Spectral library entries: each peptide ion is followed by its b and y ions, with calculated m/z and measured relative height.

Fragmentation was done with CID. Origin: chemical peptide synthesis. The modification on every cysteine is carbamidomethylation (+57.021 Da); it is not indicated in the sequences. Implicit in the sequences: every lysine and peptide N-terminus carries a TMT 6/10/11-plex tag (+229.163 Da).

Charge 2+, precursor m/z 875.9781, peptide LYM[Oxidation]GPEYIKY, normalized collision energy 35
(1099.533,100.0) [b7]
(1098.603,100.0) [y7]
(1041.582,50.0) [y6]
(815.486,50.0) [y4]
(785.441,100.0) [b9++]
(653.353,50.0) [b3]
(539.339,100.0) [y2]
(506.318,100.0) [b2]
(343.254,100.0) [b1]

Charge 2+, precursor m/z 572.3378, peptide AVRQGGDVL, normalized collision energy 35
(913.505,1.0) [b7]
(843.468,2.0) [y8]
(744.400,1.0) [y7]
(556.377,2.0) [b3]
(506.790,7.0) [b8++]
(457.256,100.0) [b7++]
(400.276,3.0) [b2]
(342.721,1.0) [b4++]
(301.207,2.0) [b1]

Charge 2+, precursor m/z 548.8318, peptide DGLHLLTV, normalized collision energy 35
(878.530,5.0) [b6]
(765.446,14.0) [b5]
(752.466,3.0) [y7]
(652.362,18.0) [b4]
(582.361,2.0) [y5]
(515.303,7.0) [b3]
(490.292,65.0) [b7++]
(445.302,1.0) [y4]
(439.768,85.0) [b6++]
(383.226,100.0) [b5++]
(345.197,7.0) [b1]
(332.218,2.0) [y3]
(326.684,48.0) [b4++]
(219.134,3.0) [y2]

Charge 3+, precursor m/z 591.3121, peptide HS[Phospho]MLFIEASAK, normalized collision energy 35
(1038.505,5.0) [b6]
(925.420,18.0) [b5]
(847.509,1.0) [y6]
(778.352,16.0) [b4]
(734.425,14.0) [y5]
(698.830,14.0) [b10++]
(665.268,1.0) [b3]
(663.312,26.0) [b9++]
(619.796,100.0) [b8++]
(605.382,26.0) [y4]
(584.277,9.0) [b7++]
(554.334,7.0) [y8++]
(534.227,53.0) [b2]
(519.756,48.0) [b6++]
(497.792,17.0) [y7++]
(463.214,26.0) [b5++]
(447.313,41.0) [y2]
(424.258,4.0) [y6++]
(389.680,2.0) [b4++]
(376.276,68.0) [y1]
(367.229,3.0) [b1]
(188.642,1.0) [y1++]

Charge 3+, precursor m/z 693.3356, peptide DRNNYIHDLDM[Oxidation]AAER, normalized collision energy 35
(1073.468,6.2) [y9]
(1005.531,12.5) [b6]
(952.444,18.8) [b14++]
(936.409,12.5) [y8]
(821.382,25.0) [y7]
(743.368,81.2) [b10++]
(629.312,100.0) [b8++]
(593.271,18.8) [y5]
(571.799,25.0) [b7++]
(537.238,6.2) [y9++]
(503.269,12.5) [b6++]
(446.236,6.2) [y4]

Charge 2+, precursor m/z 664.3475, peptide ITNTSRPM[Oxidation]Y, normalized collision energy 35
(985.441,78.6) [y8]
(902.526,33.7) [b6]
(884.393,19.4) [y7]
(770.350,7.1) [y6]
(746.425,13.3) [b5]
(669.302,2.0) [y5]
(659.393,2.0) [b4]
(573.811,65.3) [b8++]
(558.345,14.3) [b3]
(500.293,6.1) [b7++]
(451.766,100.0) [b6++]
(444.302,14.3) [b2]
(442.700,4.1) [y7++]
(426.169,53.1) [y3]
(343.254,49.0) [b1]
(329.117,4.1) [y2]

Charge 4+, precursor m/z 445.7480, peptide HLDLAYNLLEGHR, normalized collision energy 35
(942.525,2.0) [b6]
(779.461,5.0) [b5]
(724.410,1.0) [y6]
(708.424,2.0) [b4]
(650.836,5.0) [y11++]
(641.871,3.0) [b9++]
(611.326,21.0) [y5]
(595.340,5.0) [b3]
(593.322,11.0) [y10++]
(585.329,61.0) [b8++]
(536.780,10.0) [y9++]
(535.958,2.0) [b12+++]
(528.787,100.0) [b7++]
(501.262,7.0) [y8++]
(498.242,76.0) [y4]
(480.313,6.0) [b2]
(471.766,23.0) [b6++]
(434.226,5.0) [y11+++]
(419.730,3.0) [y7++]
(395.884,2.0) [y10+++]
(390.234,14.0) [b5++]
(369.199,27.0) [y3]
(367.229,10.0) [b1]
(362.709,3.0) [y6++]
(358.189,1.0) [y9+++]
(354.716,10.0) [b4++]
(334.510,1.0) [y8+++]
(312.178,3.0) [y2]
(298.174,2.0) [b3++]
(249.625,3.0) [y4++]
(240.660,6.0) [b2++]
(185.103,1.0) [y3++]
(175.119,4.0) [y1]

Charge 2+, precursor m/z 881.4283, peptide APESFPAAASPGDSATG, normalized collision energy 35
(1514.732,2.0) [b14]
(1461.649,7.0) [y16]
(1427.700,3.0) [b13]
(1235.554,4.0) [y14]
(1158.599,87.0) [b10]
(1148.522,3.0) [y13]
(1071.567,100.0) [b9]
(1001.453,47.0) [y12]
(1000.530,23.0) [b8]
(929.493,17.0) [b7]
(904.401,1.0) [y11]
(858.456,10.0) [b6]
(833.364,18.0) [y10]
(762.326,28.0) [y9]
(761.403,52.0) [b5]
(691.289,73.0) [y8]
(614.335,5.0) [b4]
(604.257,60.0) [y7]
(527.303,5.0) [b3]
(301.207,3.0) [b1]

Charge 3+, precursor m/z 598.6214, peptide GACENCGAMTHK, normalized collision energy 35
(1281.522,8.0) [b10]
(1180.475,13.0) [b9]
(1049.434,41.0) [b8]
(1033.512,3.0) [y7]
(978.397,13.0) [b7]
(921.376,7.0) [b6]
(873.481,9.0) [y6]
(816.460,6.0) [y5]
(761.345,17.0) [b5]
(754.336,3.0) [y11++]
(745.423,34.0) [y4]
(718.818,15.0) [y10++]
(709.794,18.0) [b11++]
(647.302,21.0) [b4]
(638.802,1.0) [y9++]
(614.382,64.0) [y3]
(574.281,19.0) [y8++]
(518.259,18.0) [b3]
(517.260,13.0) [y7++]
(513.335,100.0) [y2]
(437.244,10.0) [y6++]
(408.734,9.0) [y5++]
(376.276,73.0) [y1]
(373.215,18.0) [y4++]
(358.229,15.0) [b2]
(307.695,21.0) [y3++]
(287.192,3.0) [b1]
(257.171,32.0) [y2++]

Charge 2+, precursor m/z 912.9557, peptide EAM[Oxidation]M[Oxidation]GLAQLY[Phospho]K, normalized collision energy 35
(1466.699,26.0) [y10]
(1449.636,28.0) [b10]
(1395.661,16.0) [y9]
(1248.626,30.0) [y8]
(1206.606,42.0) [b9]
(1101.591,82.0) [y7]
(1093.522,46.0) [b8]
(1044.569,30.0) [y6]
(965.463,60.0) [b7]
(931.485,99.0) [y5]
(894.426,66.0) [b6]
(860.448,10.0) [y4]
(781.342,25.0) [b5]
(733.853,32.0) [y10++]
(732.389,85.0) [y3]
(724.321,15.0) [b4]
(698.334,1.0) [y9++]
(619.305,100.0) [y2]
(577.285,42.0) [b3]
(466.246,1.0) [y5++]
(430.250,52.0) [b2]
(376.276,46.0) [y1]
(359.213,47.0) [b1]

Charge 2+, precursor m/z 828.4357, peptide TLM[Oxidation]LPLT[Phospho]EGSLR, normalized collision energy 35
(1481.752,11.0) [b11]
(1368.668,13.0) [b10]
(1325.653,3.0) [y11]
(1281.636,14.0) [b9]
(1224.615,12.0) [b8]
(1212.569,15.0) [y10]
(1095.572,3.0) [b7]
(1065.534,20.0) [y9]
(952.450,37.0) [y8]
(914.558,18.0) [b6]
(855.397,14.0) [y7]
(801.474,60.0) [b5]
(704.421,54.0) [b4]
(663.330,12.0) [y11++]
(606.788,7.0) [y10++]
(591.337,33.0) [b3]
(561.299,100.0) [y5]
(533.271,4.0) [y9++]
(476.729,2.0) [y8++]
(444.302,22.0) [b2]
(432.257,49.0) [y4]
(428.202,3.0) [y7++]
(375.235,3.0) [y3]
(371.660,4.0) [y6++]
(331.218,12.0) [b1]
(288.203,5.0) [y2]

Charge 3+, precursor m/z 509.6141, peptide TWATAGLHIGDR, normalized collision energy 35
(1010.538,1.0) [y10]
(939.501,2.0) [y9]
(930.525,50.0) [b7]
(838.453,11.0) [y8]
(817.441,54.0) [b6]
(767.416,32.0) [y7]
(760.419,13.0) [b5]
(710.394,8.0) [y6]
(689.382,19.0) [b4]
(676.862,74.0) [b11++]
(619.348,5.0) [b10++]
(598.812,31.0) [y11++]
(597.310,91.0) [y5]
(590.837,38.0) [b9++]
(588.334,23.0) [b3]
(534.295,95.0) [b8++]
(517.297,8.0) [b2]
(470.254,32.0) [y9++]
(460.251,100.0) [y4]
(419.730,19.0) [y8++]
(384.212,20.0) [y7++]
(355.701,11.0) [y6++]
(347.167,63.0) [y3]
(331.218,15.0) [b1]
(299.159,65.0) [y5++]
(290.146,4.0) [y2]
(230.629,5.0) [y4++]
(175.119,25.0) [y1]

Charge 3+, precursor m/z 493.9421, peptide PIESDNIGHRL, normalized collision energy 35
(998.536,2.0) [b7]
(885.452,30.0) [b6]
(771.409,17.0) [b5]
(709.410,3.0) [y6]
(674.862,3.0) [b10++]
(656.382,6.0) [b4]
(596.812,6.0) [b9++]
(595.367,9.0) [y5]
(569.350,20.0) [b3]
(482.283,100.0) [y4]
(456.238,51.0) [y8++]
(440.307,15.0) [b2]
(425.262,12.0) [y3]
(412.722,4.0) [y7++]
(355.209,12.0) [y6++]
(298.187,6.0) [y5++]
(288.203,5.0) [y2]
(241.645,7.0) [y4++]
(213.135,3.0) [y3++]